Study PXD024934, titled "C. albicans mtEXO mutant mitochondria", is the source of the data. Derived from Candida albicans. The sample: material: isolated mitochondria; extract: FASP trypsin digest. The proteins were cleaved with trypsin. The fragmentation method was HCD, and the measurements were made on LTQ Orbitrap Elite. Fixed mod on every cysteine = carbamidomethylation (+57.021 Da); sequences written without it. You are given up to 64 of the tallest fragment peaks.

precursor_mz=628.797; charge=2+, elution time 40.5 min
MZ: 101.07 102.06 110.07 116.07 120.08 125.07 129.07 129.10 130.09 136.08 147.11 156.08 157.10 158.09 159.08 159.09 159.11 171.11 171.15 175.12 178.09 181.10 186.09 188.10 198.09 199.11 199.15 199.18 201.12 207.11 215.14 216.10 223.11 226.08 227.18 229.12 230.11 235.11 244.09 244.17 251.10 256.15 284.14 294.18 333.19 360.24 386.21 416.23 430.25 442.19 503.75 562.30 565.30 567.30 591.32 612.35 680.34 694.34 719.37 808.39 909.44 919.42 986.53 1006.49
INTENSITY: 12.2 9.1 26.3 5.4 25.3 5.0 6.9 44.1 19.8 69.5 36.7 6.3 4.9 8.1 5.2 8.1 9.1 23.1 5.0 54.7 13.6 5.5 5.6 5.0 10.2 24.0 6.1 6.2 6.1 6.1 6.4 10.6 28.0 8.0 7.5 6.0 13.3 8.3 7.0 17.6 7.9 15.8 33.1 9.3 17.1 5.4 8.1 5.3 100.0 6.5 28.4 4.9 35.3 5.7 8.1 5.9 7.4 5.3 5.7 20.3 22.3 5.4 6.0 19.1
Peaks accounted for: 147.11 -> y1+ +K, 294.18 -> y2+ +F, 565.30 -> y5+ +PSS, 694.34 -> y6+ +E, 808.39 -> y7+ +N, 909.44 -> y8+ +T, 1006.49 -> y9+ +P, 503.75 -> y9++, 251.10 -> b2+ +YS, 129.10 -> y1-H2O+, 130.09 -> y1-NH3+, 223.11 -> a2+, 442.19 -> PTNE internal, 102.06 -> imm(E), 120.08 -> imm(F), 136.08 -> imm(Y)
Ranking: {"YSPTNEPSSFK": "confident"}
Mods: none | Formula: C56H81N13O20 | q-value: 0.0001 | Protein: Alpha/beta hydrolase family protein (FOB64_005684, A0A8H6BUL6) | Organism: Candida albicans | Neutral mass: 1255.579 Da | Stretches of unproven order: Y1-S2, P7-S9